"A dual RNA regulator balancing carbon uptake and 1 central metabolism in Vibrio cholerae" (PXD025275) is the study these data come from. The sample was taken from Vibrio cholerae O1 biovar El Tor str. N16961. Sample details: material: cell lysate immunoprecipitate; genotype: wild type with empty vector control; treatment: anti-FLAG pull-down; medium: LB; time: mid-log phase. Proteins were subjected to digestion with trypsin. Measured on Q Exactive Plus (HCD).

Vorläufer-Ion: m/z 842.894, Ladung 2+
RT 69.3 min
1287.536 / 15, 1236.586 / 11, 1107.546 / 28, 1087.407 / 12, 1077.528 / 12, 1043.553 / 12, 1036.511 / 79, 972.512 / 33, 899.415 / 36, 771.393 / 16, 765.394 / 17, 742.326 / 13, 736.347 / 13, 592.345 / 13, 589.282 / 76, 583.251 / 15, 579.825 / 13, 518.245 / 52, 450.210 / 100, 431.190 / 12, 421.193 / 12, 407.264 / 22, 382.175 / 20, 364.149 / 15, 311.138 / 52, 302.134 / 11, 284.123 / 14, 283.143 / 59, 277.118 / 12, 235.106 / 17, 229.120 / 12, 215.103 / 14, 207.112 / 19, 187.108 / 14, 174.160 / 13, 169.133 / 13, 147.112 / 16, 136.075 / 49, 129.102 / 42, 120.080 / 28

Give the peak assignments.
y1	147.112
y6	765.394
y9	1036.511
y10	1107.546
y11	1236.586
b2	215.103
b3	302.134
y1-18	129.102
y9-64	972.512
y10-64	1043.553
b3-18	284.123
b4-18	431.190
a2	187.108
SFE internal	364.149
immonium F	120.080

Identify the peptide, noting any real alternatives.
DVSFEAPSSPVM[Oxidation]FQK
Estimated probability: 0.99
Next best: -

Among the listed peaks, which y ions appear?
y1, y6, y9, y10 and y11.

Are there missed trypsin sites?
None.

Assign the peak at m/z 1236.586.
Peak at m/z 1236.586, assigned y11: the last 11 residues (EAPSSPVMFQK), charge 1+.

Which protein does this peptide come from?
Protein-export protein SecB (secB, Q9KNS8), residues 21 to 35.